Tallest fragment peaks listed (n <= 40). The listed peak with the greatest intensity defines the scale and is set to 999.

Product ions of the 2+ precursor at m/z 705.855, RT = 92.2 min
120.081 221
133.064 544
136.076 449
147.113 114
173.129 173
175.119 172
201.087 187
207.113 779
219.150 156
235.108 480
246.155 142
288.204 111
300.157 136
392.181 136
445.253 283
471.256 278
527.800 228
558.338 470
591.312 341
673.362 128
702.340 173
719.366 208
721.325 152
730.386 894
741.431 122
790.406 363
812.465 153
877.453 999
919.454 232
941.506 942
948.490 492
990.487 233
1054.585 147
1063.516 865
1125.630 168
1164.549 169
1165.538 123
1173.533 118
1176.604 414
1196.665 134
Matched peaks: {"y1 +R": 175.119, "y2 +A": 246.155, "y5 +GAA": 445.253, "y6 +I": 558.338, "y7 +D": 673.362, "y8 +G": 730.386, "y9 +F": 877.453, "y10 +A": 948.490, "y11 +D": 1063.516, "y12 +L": 1176.604, "b2 +AY": 235.108, "b12": 1165.538, "a2": 207.113, "internal-LDA": 300.157, "internal-YLD": 392.181, "imm F": 120.081, "imm Y": 136.076}
Candidates:
1. AYLDAFGDIGAAAR (99%)
Formula: C63H95N17O20 | Calculated mass: 1409.6939 Da | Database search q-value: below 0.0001 | Protein match: Conserved protein (Rv1186c, O50442) | Order not fixed by the main ion series: A1-Y2, G10-A12
Further peaks fit a co-eluting peptide: TRLEQLAELAAEAQGSAASAK, charge 3, m/z 705.71; its peaks: y1 147.113, y7 591.312, y8 719.366, b6 741.431, y9 790.406, b7 812.465, y10 919.454, b8 941.506, y11 990.487, b9 1054.585, b10 1125.630, b11 1196.665

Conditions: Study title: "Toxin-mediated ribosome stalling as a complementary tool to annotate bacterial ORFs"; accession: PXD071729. Sampled organism(s): Mycobacterium tuberculosis H37Rv. Enzyme used for proteolysis: trypsin. The measurements were made on Orbitrap Eclipse.